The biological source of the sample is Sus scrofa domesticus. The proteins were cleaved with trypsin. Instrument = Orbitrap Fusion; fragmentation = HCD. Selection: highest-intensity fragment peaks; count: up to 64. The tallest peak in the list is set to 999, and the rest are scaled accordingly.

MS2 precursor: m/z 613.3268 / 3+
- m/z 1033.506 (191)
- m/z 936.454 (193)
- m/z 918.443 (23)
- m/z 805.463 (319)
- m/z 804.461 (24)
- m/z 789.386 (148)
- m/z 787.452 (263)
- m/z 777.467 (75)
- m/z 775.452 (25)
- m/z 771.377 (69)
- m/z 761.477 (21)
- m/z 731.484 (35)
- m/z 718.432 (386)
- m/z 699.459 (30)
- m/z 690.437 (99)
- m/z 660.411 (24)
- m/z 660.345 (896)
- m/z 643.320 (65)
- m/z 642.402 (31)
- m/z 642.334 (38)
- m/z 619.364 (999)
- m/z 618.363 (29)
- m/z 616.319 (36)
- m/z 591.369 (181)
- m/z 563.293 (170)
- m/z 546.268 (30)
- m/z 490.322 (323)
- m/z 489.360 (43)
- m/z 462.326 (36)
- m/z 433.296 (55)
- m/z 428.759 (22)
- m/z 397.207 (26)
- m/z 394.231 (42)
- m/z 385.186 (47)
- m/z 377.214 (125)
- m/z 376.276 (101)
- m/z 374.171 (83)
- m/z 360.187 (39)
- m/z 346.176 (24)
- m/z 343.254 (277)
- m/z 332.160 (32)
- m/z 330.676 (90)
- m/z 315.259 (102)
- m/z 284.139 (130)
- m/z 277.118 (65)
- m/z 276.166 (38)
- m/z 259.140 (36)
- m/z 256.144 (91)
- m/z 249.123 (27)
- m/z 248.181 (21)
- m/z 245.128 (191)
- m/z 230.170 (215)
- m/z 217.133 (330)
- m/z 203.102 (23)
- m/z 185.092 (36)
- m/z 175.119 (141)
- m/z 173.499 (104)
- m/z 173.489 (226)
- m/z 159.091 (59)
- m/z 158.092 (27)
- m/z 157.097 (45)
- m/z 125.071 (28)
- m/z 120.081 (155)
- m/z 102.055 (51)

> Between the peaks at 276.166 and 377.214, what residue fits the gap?
The separation is 101.048, consistent with threonine (T) at residue mass 101.048.

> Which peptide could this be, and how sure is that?
[+229.1629]-LFEVSPFEPWTTR
Reliability: 0.99

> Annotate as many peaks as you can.
y1 175.119 | y2 276.166 | y3 377.214 | y4 563.293 | y5 660.345 | y5++ 330.676 | y6 789.386 | y7 936.454 | y8 1033.506 | b1 343.254 | b2 490.322 | b3 619.364 | b4 718.432 | b5 805.463 | y1-NH3 158.092 | y2-NH3 259.140 | y3-NH3 360.187 | y4-NH3 546.268 | y5-H2O 642.334 | y5-NH3 643.320 | y6-H2O 771.377 | y7-H2O 918.443 | b5-H2O 787.452 | a1 315.259 | a2 462.326 | a3 591.369 | a4 690.437 | a5 777.467 | int SP-CO 157.097 | int SP 185.092 | int TT 203.102 | int PF-CO 217.133 | int PF 245.128 | int FE-CO 249.123 | int PW-CO 256.144 | int FE 277.118 | int PW 284.139 | int SPF 332.160 | int PFE 374.171 | int PWT 385.186 | E immonium 102.055 | F immonium 120.081 | W immonium 159.091 | whole tag 230.170

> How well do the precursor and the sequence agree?
The error is -1.5 ppm, given a calculated m/z of 613.3277.

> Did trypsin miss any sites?
Missed sites: 0.

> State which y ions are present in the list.
y1, y2, y3, y4, y5, y6, y7 and y8.